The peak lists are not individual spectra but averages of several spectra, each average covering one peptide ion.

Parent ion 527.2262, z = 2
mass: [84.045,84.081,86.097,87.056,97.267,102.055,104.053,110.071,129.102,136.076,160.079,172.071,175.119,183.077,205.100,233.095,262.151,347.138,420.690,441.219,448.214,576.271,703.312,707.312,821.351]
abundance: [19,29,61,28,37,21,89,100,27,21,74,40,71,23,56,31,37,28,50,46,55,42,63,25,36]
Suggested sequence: MTNMQGESR [0.99]
Intensity explained: 49%
Source protein: Multiple antibiotic resistance protein MarA (marA, P0ACH5)
Residues: 109-117
Taxon: Escherichia coli
Interpreted peaks: 84.045: E-H2O immonium, 87.056: N immonium, 102.055: E immonium, 104.053: M immonium, 175.119: y_1, 205.100: a_2, 233.095: b_2, 262.151: y_2, 347.138: b_3, 448.214: y_4, 576.271: y_5, 707.312: y_6, 821.351: y_7

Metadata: Origin (species): Escherichia coli. Precursor fragmentation: HCD.